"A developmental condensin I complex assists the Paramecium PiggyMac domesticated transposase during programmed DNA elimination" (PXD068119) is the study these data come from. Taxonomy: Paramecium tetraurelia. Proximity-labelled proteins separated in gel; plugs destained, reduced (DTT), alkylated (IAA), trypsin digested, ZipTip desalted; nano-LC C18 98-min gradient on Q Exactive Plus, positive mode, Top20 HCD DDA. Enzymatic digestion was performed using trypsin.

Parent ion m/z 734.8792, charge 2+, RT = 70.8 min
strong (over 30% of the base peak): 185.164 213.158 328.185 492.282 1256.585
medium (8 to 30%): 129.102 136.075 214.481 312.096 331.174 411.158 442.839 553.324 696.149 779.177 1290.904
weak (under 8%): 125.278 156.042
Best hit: VIDFQC[Carbamidomethyl]TLPTFK
Estimated confidence: 90%
Mods: carbamidomethylation on C6
Chemical formula: C68H105N15O19S
Theoretical neutral mass: 1467.7432 Da
Precursor mass error: +0.4 ppm
Explained intensity: 69%
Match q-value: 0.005
Observed mass: 1467.744 Da
Residues the ladder does not order: V1-I2, F4-L8, P9-K12
Labelled peaks:
* 492.28 = y4
* 1256.59 = y10
* 213.16 = b2
* 328.19 = b3
* 129.10 = y1-H2O
* 185.16 = a2